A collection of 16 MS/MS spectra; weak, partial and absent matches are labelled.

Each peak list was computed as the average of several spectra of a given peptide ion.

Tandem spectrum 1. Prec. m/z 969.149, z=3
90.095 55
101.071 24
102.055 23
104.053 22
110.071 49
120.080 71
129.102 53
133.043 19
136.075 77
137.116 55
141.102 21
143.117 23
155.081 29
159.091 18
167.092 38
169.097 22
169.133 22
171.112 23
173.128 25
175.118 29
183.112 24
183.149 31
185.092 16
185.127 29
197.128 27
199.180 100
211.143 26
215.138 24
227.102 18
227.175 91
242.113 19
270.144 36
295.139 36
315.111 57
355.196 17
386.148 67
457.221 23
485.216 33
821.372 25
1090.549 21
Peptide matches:
1) ILLSSMPGC[Carbamidomethyl]AVTEVEIDGVLH[Carbamidomethyl]EYSTK - 0.50
2) ILLSSMPGC[Carbamidomethyl]AVTEVEIDGVLHE[Carbamidomethyl]YSTK - 0.10
Peaks accounted for for the first candidate:
  199.180 a2
  227.175 b2
  136.075 imm Y
  386.148 PGC[Carbamidomethyl]A internal
  315.111 PGC[Carbamidomethyl] internal
  129.102 y1-18
  110.071 imm H
  485.216 PGC[Carbamidomethyl]AV internal
  821.372 y6
  102.055 imm E
  104.053 imm M
  1090.549 y9
  133.043 imm C(cam)
  159.091 y3-18(2+)

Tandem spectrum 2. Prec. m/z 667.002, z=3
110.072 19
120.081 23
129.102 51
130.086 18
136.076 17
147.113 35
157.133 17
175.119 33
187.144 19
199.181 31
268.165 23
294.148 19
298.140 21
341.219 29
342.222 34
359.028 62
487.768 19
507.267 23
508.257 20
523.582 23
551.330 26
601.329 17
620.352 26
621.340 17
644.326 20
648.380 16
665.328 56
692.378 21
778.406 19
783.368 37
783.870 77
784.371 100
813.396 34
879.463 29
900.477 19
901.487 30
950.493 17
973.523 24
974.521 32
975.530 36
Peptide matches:
1) N[Deamidated]GHVVIAGDGQATLGNTVM[Oxidation]K - 0.85
2) NGHVVIAGDGQ[Deamidated]ATLGNTVM[Oxidation]K - 0.05
Monoisotopic mass: 1997.9840 Da
Organism: Escherichia coli
Peaks accounted for for the first candidate:
  665.328 y6
  129.102 y1-18
  147.113 y1
  341.219 VIAG internal
  879.463 y8
  692.378 b7
  508.257 b5
  778.406 y7
  294.148 y2
  110.072 imm H
  130.086 y1-17
  950.493 y9
  601.329 y6-64
  621.340 b6

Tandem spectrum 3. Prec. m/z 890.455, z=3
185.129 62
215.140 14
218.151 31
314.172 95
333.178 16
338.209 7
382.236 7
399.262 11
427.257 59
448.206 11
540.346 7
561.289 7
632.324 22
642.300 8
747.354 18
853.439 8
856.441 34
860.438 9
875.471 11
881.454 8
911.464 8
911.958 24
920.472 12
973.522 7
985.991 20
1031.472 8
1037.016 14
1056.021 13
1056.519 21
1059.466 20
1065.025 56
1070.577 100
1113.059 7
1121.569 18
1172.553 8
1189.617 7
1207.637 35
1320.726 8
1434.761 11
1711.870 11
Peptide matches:
1) AIELLGTMQ[Deamidated]GGYNIHPLIDALDDAK - 0.99
Monoisotopic mass: 2668.3418 Da
Organism: Escherichia coli
Peaks accounted for:
  1070.577 y10
  314.172 b3
  185.129 b2
  427.257 b4
  1207.637 y11
  856.441 y16(2+)
  218.151 y2
  911.958 y17-18(2+)
  632.324 y6
  1056.519 y20-18(2+)
  747.354 y7
  333.178 y3
  448.206 y4
  399.262 a4
  1711.870 y16
  1434.761 y13
  860.438 y8
  1320.726 y12
  540.346 b5
  1189.617 y11-18
  973.522 y9
  561.289 y5
  1113.059 y21-18(2+)

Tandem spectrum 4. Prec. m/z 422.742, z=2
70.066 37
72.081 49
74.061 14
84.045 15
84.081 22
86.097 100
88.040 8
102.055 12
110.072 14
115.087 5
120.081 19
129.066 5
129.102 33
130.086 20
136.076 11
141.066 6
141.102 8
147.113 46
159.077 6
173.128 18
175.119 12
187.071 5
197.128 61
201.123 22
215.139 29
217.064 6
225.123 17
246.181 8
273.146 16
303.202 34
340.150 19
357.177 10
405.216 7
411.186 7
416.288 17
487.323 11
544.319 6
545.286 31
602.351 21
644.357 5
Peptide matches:
1) ELDALGVK - 0.99
Monoisotopic mass: 843.4702 Da
Organism: Escherichia coli
Peaks accounted for:
  86.097 imm L/I
  72.081 imm V
  147.113 y1
  303.202 y3
  129.102 y1-18
  215.139 a2
  84.081 imm K-17
  602.351 y6
  130.086 y1-17
  340.150 b3-18
  225.123 b2-18
  416.288 y4
  84.045 imm E-18
  102.055 a1
  487.323 y5
  357.177 DALG internal
  88.040 imm D
  246.181 y2
  411.186 b4-18
  159.077 DA-28 internal
  187.071 DA internal

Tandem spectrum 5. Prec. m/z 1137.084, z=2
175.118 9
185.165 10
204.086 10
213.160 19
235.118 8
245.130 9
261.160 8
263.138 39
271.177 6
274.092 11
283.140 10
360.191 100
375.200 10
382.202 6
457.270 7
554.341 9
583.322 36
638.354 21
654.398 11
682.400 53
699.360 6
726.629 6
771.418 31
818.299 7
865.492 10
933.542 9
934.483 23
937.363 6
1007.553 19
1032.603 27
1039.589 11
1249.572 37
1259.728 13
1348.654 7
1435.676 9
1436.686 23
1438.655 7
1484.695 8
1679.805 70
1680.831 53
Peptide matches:
1) IVVGPQPFSVGEEYPWLAER - 0.90
Monoisotopic mass: 2272.1528 Da
Organism: Escherichia coli
Peaks accounted for:
  1679.805 y14
  1680.831 y14 isotope
  1249.572 y10
  771.418 y6
  934.483 y7
  1007.553 b10-17
  213.160 b2
  283.140 GPQ internal
  375.200 y3
  185.165 a2
  1435.676 y12
  175.118 y1
  1348.654 y11
  382.202 VGPQ internal

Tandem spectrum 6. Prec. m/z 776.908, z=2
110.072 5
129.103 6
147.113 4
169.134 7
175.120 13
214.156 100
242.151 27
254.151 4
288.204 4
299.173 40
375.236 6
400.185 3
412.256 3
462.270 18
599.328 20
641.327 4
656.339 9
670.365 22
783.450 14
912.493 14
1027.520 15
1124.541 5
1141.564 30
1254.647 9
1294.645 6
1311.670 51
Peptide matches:
1) [Carbamidomethyl]-ALGLNDELAHSSIR - 0.99
Monoisotopic mass: 1551.8005 Da
Organism: Escherichia coli
Peaks accounted for:
  214.156 a2
  1311.670 y12
  299.173 b3
  1141.564 y10
  242.151 b2
  670.365 y6
  599.328 y5
  462.270 y4
  1027.520 y9
  912.493 y8
  783.450 y7
  175.120 y1
  656.339 y12(2+)
  1254.647 y11
  375.236 y3
  1294.645 y12-17
  110.072 imm H
  1124.541 y10-17
  288.204 y2
  641.327 b6
  412.256 b4
  400.185 GLND internal

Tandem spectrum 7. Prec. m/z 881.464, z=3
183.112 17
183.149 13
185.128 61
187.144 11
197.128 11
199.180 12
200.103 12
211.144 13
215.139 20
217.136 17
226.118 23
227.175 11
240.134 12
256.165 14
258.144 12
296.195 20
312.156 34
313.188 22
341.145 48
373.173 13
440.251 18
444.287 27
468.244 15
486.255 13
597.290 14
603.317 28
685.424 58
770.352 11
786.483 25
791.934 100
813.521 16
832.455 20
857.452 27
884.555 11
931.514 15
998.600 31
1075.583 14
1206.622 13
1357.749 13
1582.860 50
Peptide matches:
1) LSLGDLDTLMPQ[Deamidated]DMINAKPISAAVK - 0.90
Monoisotopic mass: 2641.3707 Da
Organism: Escherichia coli
Peaks accounted for:
  685.424 y7
  998.600 y10
  296.195 b3-18
  440.251 PISAA internal
  183.112 b2-18
  813.521 y8
  468.244 b5-18
  486.255 b5
  1357.749 y13
  373.173 SLGD internal
  240.134 SLG-18 internal
  258.144 SLG internal
  884.555 y9

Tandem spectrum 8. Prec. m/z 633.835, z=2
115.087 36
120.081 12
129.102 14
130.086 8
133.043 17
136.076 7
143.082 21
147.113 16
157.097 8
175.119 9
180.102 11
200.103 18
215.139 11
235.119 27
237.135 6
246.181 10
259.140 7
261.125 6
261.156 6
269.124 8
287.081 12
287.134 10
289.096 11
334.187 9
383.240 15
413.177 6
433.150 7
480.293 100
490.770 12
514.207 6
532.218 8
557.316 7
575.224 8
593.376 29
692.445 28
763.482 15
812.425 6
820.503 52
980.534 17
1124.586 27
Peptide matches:
1) [Carbamyl]-VGSC[Carbamidomethyl]GAVLPHVK - 0.99
Monoisotopic mass: 1265.6550 Da
Organism: Escherichia coli
Peaks accounted for:
  480.293 y4
  820.503 y8
  115.087 a1
  593.376 y5
  692.445 y6
  235.119 PH internal
  1124.586 y11
  143.082 b1
  200.103 b2
  980.534 y9
  133.043 imm C(cam)
  147.113 y1
  763.482 y7
  383.240 y3
  129.102 y1-18
  490.770 y9(2+)
  289.096 C[Carbamidomethyl]GA internal
  246.181 y2
  287.134 b3
  334.187 PHV internal
  575.224 b6
  130.086 y1-17
  269.124 b3-18
  259.140 a3
  237.135 HV internal

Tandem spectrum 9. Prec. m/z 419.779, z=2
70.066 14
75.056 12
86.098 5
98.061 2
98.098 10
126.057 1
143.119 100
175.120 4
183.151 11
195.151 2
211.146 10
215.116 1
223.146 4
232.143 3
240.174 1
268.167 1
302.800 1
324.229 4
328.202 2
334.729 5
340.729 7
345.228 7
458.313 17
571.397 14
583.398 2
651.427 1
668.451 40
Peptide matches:
1) [Carbamidomethyl]-IPLIIGR - 0.99
Monoisotopic mass: 837.5436 Da
Organism: Escherichia coli
Peaks accounted for:
  143.119 a1
  668.451 y6
  458.313 y4
  571.397 y5
  70.066 imm P
  183.151 PL-28 internal
  211.146 PL internal
  345.228 y3
  334.729 y6(2+)
  86.098 imm L/I
  324.229 PLI internal
  175.120 y1
  232.143 y2
  328.202 y3-17
  651.427 y6-17
  215.116 y2-17
  240.174 a2
  268.167 b2

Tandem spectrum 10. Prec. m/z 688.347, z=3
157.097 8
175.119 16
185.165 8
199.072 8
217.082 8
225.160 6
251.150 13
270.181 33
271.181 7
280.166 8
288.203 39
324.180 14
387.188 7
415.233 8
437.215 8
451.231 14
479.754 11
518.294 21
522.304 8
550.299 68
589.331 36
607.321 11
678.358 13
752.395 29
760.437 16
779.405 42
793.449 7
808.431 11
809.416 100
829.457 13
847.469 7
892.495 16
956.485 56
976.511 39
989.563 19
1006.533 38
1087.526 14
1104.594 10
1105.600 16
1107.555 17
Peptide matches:
1) IHAEVPLSEMFGYATQ[Deamidated]LR - 0.99
Monoisotopic mass: 2062.0194 Da
Organism: Escherichia coli
Peaks accounted for:
  809.416 y7
  550.299 b5
  956.485 y8
  288.203 y2
  976.511 b9
  589.331 y5
  752.395 y6
  518.294 y4
  1107.555 b10
  175.119 y1
  760.437 b7
  451.231 b4
  324.180 b6(2+)
  1087.526 y9
  829.457 b8-18
  251.150 b2
  479.754 b9-18(2+)
  415.233 b8-18(2+)
  437.215 HAEV internal
  522.304 a5
  217.082 SE internal
  199.072 SE-18 internal
  847.469 b8

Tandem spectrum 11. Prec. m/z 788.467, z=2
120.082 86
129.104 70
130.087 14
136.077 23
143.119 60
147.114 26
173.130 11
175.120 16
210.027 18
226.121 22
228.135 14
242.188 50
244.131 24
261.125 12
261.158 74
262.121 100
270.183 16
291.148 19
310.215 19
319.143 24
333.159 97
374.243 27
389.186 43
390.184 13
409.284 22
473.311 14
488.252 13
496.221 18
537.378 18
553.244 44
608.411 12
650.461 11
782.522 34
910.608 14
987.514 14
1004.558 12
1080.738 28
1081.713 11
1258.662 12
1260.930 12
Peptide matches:
1) [Carbamyl]-AFAYGLKPIVVINK - 0.99
Monoisotopic mass: 1574.9184 Da
Organism: Escherichia coli
Peaks accounted for:
  262.121 b2
  333.159 b3
  120.082 imm F
  261.158 y2
  129.104 y1-18
  242.188 LK internal
  553.244 b5
  782.522 y7
  374.243 y3
  147.114 y1
  244.131 y2-17
  136.077 imm Y
  409.284 PIVV internal
  310.215 PIV internal
  496.221 b4
  473.311 y4
  130.087 y1-17
  228.135 IN internal
  910.608 y8
  1004.558 b9

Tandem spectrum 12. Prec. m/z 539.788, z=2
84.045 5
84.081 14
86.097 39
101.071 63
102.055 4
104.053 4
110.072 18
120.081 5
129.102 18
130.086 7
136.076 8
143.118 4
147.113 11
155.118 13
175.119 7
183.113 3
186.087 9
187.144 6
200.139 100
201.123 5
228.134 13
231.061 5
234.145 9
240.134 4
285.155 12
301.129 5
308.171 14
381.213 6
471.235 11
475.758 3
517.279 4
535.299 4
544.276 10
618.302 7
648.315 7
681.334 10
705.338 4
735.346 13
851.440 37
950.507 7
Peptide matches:
1) [Carbamidomethyl]-AVGLHYFSK - 0.99
Monoisotopic mass: 1077.5607 Da
Organism: Escherichia coli
Peaks accounted for:
  200.139 a2
  101.071 a1
  86.097 imm L/I
  851.440 y7
  129.102 y1-18
  110.072 imm H
  84.081 imm K-17
  308.171 GLH internal
  228.134 b2
  285.155 b3
  147.113 y1
  471.235 GLHY internal
  681.334 y5
  544.276 y4
  234.145 y2
  136.076 imm Y
  130.086 y1-17
  950.507 y8
  381.213 y3
  120.081 imm F
  301.129 HY internal
  535.299 b5
  475.758 y8(2+)

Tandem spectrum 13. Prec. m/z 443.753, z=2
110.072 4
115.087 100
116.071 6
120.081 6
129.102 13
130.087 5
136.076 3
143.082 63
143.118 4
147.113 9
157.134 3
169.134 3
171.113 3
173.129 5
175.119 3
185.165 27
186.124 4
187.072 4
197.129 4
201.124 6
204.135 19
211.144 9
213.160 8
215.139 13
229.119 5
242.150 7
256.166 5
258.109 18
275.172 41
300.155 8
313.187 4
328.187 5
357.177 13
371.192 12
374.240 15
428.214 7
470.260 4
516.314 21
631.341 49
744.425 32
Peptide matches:
1) [Carbamyl]-VLDAAVAGK - 0.99
Monoisotopic mass: 885.4920 Da
Organism: Escherichia coli
Peaks accounted for:
  115.087 a1
  143.082 b1
  631.341 y7
  275.172 y3
  744.425 y8
  516.314 y6
  204.135 y2
  258.109 DAA internal
  374.240 y4
  129.102 y1-18
  357.177 DAAV internal
  371.192 b3
  147.113 y1
  300.155 LDA internal
  242.150 AAV internal
  201.124 LD-28 internal
  130.087 y1-17
  229.119 LD internal
  256.166 b2
  187.072 DA internal
  143.118 AV-28 internal
  313.187 AAVA internal
  186.124 y2-18
  171.113 AV internal

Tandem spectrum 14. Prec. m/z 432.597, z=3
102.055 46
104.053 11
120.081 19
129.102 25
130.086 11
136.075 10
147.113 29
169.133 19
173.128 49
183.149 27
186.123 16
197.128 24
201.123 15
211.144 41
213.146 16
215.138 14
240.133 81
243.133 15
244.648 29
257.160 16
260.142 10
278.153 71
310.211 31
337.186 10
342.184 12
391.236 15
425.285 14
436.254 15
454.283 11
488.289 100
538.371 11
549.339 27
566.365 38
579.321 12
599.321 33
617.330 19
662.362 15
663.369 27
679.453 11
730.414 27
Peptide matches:
1) [Carbamidomethyl]-AKPVLLEPIMK - 0.85
2) AK[Carbamidomethyl]PVLLEPIMK - 0.15
Monoisotopic mass: 1294.7683 Da
Organism: Escherichia coli
Peaks accounted for for the first candidate:
  488.289 y4
  240.133 b2-17
  278.153 y2
  102.055 imm E
  211.144 PI internal
  566.365 b5
  599.321 y5-18
  310.211 PVL internal
  244.648 y4(2+)
  147.113 y1
  549.339 b5-17
  730.414 y6
  183.149 PI-28 internal
  129.102 y1-18
  197.128 PV internal
  169.133 PV-28 internal
  617.330 y5
  120.081 b2-18(2+)
  257.160 b2
  436.254 b4-17
  391.236 y3
  243.133 LE internal
  215.138 LE-28 internal
  342.184 PIM internal
  679.453 b6
  104.053 imm M
  538.371 a5
  130.086 y1-17
  337.186 b3-17
  260.142 y2-18

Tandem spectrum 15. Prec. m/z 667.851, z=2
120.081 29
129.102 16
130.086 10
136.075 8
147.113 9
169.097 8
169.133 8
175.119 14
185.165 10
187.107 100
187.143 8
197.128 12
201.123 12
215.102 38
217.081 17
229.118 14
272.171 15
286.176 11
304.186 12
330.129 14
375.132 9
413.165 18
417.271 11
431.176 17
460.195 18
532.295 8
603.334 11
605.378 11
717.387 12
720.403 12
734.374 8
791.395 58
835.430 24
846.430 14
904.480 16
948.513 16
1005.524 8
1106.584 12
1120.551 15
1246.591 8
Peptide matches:
1) LDGTLDDFIVAR - 0.99
Monoisotopic mass: 1333.6878 Da
Organism: Escherichia coli
Peaks accounted for:
  120.081 imm F
  835.430 y7
  948.513 y8
  175.119 y1
  229.118 b2
  1106.584 y10
  201.123 a2
  720.403 y6
  605.378 y5

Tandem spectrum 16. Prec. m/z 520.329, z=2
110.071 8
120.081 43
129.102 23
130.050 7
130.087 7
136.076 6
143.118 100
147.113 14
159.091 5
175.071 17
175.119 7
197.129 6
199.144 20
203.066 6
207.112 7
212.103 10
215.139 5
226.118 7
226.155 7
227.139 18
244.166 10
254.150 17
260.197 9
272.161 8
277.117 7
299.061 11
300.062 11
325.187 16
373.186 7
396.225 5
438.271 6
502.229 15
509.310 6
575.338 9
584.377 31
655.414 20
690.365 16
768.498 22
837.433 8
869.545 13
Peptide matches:
1) [Carbamidomethyl]-LTIAPNLLK - 0.99
Monoisotopic mass: 1038.6437 Da
Organism: Escherichia coli
Peaks accounted for:
  143.118 a1
  584.377 y5
  129.102 y1-18
  768.498 y7
  655.414 y6
  254.150 b2-18
  325.187 PNL internal
  147.113 y1
  869.545 y8
  212.103 PN internal
  244.166 y4(2+)
  260.197 y2
  272.161 b2
  130.087 y1-17
  438.271 b4-18
  197.129 TI-18 internal
  396.225 IAPN internal
  215.139 TI internal

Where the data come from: The sample was obtained from Escherichia coli. Note that fragmentation was by HCD.